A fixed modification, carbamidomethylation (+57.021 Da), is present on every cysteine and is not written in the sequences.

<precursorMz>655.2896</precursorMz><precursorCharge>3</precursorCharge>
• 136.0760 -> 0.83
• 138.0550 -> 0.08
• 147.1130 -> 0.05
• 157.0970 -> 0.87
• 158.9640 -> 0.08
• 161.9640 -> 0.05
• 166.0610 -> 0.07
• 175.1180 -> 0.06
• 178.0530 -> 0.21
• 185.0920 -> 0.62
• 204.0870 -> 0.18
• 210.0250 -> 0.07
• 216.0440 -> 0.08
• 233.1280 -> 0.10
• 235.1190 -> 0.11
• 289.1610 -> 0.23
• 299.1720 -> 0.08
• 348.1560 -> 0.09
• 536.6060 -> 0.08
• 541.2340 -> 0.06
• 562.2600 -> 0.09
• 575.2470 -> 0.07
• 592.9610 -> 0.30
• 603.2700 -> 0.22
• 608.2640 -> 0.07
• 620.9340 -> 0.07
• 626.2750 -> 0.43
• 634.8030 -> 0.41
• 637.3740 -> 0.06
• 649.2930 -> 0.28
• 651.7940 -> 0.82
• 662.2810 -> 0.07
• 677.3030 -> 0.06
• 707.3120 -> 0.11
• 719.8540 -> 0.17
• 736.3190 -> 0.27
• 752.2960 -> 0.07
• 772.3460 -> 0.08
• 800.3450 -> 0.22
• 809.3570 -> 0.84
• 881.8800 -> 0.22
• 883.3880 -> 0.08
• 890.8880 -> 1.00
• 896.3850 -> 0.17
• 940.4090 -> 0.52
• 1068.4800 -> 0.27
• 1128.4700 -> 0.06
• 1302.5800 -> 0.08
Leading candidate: SPYGQEPHQGFSSSGENR (prob. 99%)
PTMs: none | Chemical formula: C82H118N26O31 | Theoretical neutral mass: 1962.8456 Da | Precursor error: +0.7 ppm | Intensity explained: 61% | Bond coverage: 13 of 17 | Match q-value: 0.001 | Protein: RNA-binding protein EWS isoform X1 (ewsr1.S, A0A8J0V6B1) | Position in protein: 301-318 | Precursor neutral mass: 1962.847 Da | Order not fixed by the main ion series: G4-E6, S14-E16
Peak annotations: 157.0970 = a2, 136.0760 = immonium Y, 651.7940 = y12^2+, 185.0920 = b2, 940.4090 = y9, 626.2750 = y17^3+, 649.2930 = y6, 736.3190 = y7, 1068.4800 = y10, 289.1610 = y2, 603.2700 = y11^2+, 881.8800 = y16-17^2+, 800.3450 = y15-17^2+, 896.3850 = b8, 707.3120 = y13-18^2+, 235.1190 = internal-PH, 562.2600 = y5, 348.1560 = b3, 883.3880 = y8, 1302.5800 = y12, 662.2810 = b6, 575.2470 = internal-PYGQE, 175.1180 = y1, 541.2340 = b10^2+

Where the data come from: Organism(s): Xenopus laevis. Digestion was done with trypsin. The measurements were made on Q Exactive.